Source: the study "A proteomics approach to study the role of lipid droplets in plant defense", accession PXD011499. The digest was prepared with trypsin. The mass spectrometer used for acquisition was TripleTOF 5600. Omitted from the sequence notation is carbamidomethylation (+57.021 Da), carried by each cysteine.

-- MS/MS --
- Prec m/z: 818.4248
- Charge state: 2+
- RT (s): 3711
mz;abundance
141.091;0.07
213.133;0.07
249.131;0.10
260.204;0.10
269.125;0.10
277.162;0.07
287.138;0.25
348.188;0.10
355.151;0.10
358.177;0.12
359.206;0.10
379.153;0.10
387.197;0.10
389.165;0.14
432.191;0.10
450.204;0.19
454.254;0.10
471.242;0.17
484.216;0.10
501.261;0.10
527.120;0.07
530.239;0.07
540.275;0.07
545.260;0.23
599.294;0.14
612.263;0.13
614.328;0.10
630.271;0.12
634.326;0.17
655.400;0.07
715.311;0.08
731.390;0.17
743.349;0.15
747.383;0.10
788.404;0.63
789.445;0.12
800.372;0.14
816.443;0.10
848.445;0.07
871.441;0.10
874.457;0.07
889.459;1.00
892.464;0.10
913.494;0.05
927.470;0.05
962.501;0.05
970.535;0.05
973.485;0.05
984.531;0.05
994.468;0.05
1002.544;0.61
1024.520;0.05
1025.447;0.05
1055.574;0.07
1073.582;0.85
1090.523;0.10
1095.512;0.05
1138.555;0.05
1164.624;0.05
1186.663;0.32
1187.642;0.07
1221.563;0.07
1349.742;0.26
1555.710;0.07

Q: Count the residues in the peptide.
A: 16 residues.

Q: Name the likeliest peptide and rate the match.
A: ASQYLAITGGGIEDIK (confidence 0.99)

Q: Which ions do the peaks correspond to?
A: 269.125 b3-H2O, 287.138 b3, 348.188 YLA internal, 432.191 b4-H2O, 450.204 b4, 471.242 IEDI internal, 634.326 b6, 731.390 y7, 788.404 y8, 848.445 b8, 871.441 y9-H2O, 889.459 y9, 962.501 b10, 984.531 y10-H2O, 1002.544 y10, 1055.574 y11-H2O, 1073.582 y11, 1186.663 y12, 1349.742 y13

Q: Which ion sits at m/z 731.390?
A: The annotation at m/z 731.390 is y7, which stands for the last 7 residues (GGIEDIK), charge 1+.

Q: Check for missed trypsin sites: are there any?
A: The peptide contains none.